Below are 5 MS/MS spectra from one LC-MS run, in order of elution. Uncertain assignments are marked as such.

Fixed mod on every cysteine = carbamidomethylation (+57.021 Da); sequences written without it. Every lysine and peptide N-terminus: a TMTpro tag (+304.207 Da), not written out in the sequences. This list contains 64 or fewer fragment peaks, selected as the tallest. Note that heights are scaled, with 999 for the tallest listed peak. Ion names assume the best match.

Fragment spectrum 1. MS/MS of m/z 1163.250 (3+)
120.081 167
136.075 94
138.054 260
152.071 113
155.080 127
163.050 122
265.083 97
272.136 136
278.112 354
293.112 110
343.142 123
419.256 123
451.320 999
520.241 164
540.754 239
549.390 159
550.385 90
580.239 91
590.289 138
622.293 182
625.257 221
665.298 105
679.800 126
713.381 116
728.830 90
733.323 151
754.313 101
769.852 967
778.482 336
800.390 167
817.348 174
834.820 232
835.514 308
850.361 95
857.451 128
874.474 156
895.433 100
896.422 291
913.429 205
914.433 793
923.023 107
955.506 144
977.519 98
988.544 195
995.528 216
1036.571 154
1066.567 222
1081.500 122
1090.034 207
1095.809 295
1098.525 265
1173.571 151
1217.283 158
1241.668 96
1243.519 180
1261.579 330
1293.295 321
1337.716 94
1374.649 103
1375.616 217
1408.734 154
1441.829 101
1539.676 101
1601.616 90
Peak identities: 136.075 Imm-Y; 419.256 b1; 451.320 y1; 520.241 int NYEI; 550.385 y2; 625.257 int PSYNY; 778.482 y4; 800.390 b4; 896.422 b5-H2O; 914.433 b5; 995.528 y6; 1066.567 y7; 1081.500 b7-NH3; 1098.525 b7; 1261.579 b8; 1337.716 y10; 1375.616 b9
Peptide call: NYMSNPSYNYEIVN[+0.9840]RASLACGPMVK - possible or NYMSNPSYN[+0.9840]YEIVNRASLACGPMVK - unlikely

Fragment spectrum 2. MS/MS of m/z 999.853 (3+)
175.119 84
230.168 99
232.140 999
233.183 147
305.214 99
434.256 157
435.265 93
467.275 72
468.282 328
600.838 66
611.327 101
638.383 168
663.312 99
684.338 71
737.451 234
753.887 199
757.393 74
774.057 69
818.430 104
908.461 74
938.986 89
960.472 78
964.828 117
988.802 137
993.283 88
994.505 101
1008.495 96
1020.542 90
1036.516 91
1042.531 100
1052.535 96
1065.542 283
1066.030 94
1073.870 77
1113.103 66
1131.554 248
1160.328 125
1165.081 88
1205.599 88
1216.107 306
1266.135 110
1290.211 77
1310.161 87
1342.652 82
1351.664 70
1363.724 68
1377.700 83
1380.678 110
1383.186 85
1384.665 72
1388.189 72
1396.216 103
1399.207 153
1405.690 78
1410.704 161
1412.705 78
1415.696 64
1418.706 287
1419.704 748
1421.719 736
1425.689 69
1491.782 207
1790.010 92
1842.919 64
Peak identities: 175.119 y1; 232.140 y2; 305.214 whole tag; 468.282 b1; 638.383 b3; 737.451 b4; 753.887 b11²⁺; 1008.495 y19-NH3²⁺; 1052.535 y10; 1065.542 y20²⁺; 1216.107 y23²⁺; 1363.724 y13; 1491.782 y14
Peptide call: YVAVMPPHIGDQPLTGAYTVTLDGR and a sodium ion in place of a proton (+21.982 Da), position not fixed by the fragments - possible

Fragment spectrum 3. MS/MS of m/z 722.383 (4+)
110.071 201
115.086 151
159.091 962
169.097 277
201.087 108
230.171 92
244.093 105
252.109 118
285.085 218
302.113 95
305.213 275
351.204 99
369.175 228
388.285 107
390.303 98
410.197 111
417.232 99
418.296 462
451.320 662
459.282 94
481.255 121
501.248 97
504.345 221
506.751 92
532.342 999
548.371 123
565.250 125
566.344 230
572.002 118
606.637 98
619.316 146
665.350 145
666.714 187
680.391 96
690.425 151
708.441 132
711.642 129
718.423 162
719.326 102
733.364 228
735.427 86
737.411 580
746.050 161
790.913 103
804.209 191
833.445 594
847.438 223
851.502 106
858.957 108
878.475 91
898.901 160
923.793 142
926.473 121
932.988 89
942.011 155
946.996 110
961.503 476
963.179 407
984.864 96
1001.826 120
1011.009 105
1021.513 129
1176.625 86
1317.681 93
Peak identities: 110.071 Imm-H; 159.091 Imm-W; 169.097 int PA; 201.087 int AE; 244.093 int DQ; 302.113 int WD; 305.213 whole tag; 369.175 int PAEA; 390.303 a1; 418.296 b1; 451.320 y1; 504.345 a2; 532.342 b2; 566.344 y2; 619.316 int PAEAIH; 680.391 y3; 690.425 a3; 718.423 b3; 737.411 y4; 833.445 b4; 961.503 b5
Peptide call: INWDQPAEAIHN[+0.9840]WIRGNDK - likely or INWDQPAEAIHNWIRGN[+0.9840]DK - unlikely or INWDQPAEAIHNWIRGNDK as its M+1 isotope - unlikely

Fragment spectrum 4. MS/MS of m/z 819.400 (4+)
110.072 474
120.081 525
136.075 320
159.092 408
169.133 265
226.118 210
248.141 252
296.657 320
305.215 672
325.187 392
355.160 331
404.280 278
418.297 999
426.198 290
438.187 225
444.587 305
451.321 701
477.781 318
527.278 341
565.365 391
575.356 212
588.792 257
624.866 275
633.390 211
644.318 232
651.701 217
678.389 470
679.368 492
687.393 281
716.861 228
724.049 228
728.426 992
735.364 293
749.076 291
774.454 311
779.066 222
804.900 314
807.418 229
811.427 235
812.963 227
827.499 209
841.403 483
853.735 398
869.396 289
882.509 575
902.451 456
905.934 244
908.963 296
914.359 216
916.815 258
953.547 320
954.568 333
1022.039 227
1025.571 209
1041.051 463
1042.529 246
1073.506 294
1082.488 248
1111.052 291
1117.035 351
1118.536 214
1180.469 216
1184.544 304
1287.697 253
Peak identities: 136.075 Imm-Y; 159.092 Imm-W; 305.215 whole tag; 451.321 y1; 565.365 y2; 728.426 y3; 827.499 y4; 841.403 a4; 869.396 b4; 1184.544 b7; 1287.697 y8
Peptide call: MCSWSLDM[+15.9949]LSTPQESMELVYNK as its M+1 isotope - likely or MCSWSLDMLSTPQESM[+15.9949]ELVYNK as its M+1 isotope - unlikely or MCSWSLDMLSTP[+15.9949]QESMELVYNK as its M+1 isotope - unlikely

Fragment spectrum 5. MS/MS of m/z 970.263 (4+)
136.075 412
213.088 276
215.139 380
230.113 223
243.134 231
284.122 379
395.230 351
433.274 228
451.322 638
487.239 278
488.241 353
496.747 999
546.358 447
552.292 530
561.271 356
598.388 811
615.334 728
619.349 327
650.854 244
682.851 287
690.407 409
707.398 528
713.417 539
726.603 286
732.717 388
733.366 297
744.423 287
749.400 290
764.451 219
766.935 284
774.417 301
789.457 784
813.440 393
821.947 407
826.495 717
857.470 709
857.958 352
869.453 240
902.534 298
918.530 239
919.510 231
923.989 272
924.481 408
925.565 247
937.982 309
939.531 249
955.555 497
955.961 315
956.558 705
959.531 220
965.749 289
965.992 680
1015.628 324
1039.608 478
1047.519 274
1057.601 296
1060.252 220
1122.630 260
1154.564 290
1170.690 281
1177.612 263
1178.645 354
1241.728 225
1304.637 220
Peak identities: 136.075 Imm-Y; 451.322 y1; 598.388 y2; 615.334 b8²⁺; 650.854 b9²⁺; 707.398 b10²⁺; 713.417 y3; 749.400 b11-NH3²⁺; 813.440 b12-NH3²⁺; 821.947 b12²⁺; 826.495 y4; 857.470 b13²⁺; 925.565 y5; 965.992 b15²⁺; 1039.608 y6; 1047.519 b16²⁺; 1304.637 b21-NH3²⁺
Peptide call: TALLTHCQALTQACGYTEAETIVNVLDFK as its M+2 isotope - probable
Formula: C158[13C]14H277N39[15N]4O53S2

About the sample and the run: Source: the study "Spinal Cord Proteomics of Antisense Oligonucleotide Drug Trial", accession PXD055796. Taxon: Homo sapiens. The sample: run type: fraction series; material: spinal cord tissue; extract: high-pH reversed-phase peptide fraction; fraction: 05. Digestion enzyme: trypsin. These are HCD spectra acquired on Orbitrap Astral.